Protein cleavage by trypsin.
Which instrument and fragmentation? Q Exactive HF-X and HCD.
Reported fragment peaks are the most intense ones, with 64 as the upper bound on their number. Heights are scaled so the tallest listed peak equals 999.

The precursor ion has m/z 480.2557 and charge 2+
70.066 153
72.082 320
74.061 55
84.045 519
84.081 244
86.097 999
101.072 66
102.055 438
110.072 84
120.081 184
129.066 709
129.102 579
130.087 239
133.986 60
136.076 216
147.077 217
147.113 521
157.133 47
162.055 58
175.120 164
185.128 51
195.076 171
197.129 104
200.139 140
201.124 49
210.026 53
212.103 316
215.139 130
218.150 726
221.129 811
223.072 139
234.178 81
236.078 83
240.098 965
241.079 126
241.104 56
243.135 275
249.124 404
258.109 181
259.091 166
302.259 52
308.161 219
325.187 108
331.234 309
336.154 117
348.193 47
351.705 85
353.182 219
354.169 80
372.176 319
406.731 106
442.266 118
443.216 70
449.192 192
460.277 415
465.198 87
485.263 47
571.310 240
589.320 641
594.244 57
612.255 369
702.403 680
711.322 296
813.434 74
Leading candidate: EQLEEIAK
Confidence: firm
Mods: none
Chemical formula: C41H70N10O16
Theoretical neutral mass: 958.4971 Da
Precursor mass error: -0.3 ppm
Explained intensity: 64%
Cleavages seen: 6 of 7
Annotation:
84.045	imm(E-18)
84.081	imm(K-17)
86.097	imm(L/I)
101.072	imm(Q)
102.055	a1
129.102	y1-18
130.087	y1-17
147.113	y1
157.133	int IA-28
185.128	int IA
200.139	y2-18
201.124	y2-17
215.139	int LE-28
218.150	y2
240.098	b2-18
243.135	int LE
258.109	b2
259.091	int EE
331.234	y3
351.705	y6^2+
353.182	b3-18
354.169	b3-17
372.176	int LEE
406.731	y7-18^2+
442.266	y4-18
443.216	int EEIA
460.277	y4
485.263	int LEEI
571.310	y5-18
589.320	y5
612.255	b5-17
702.403	y6
813.434	y7-17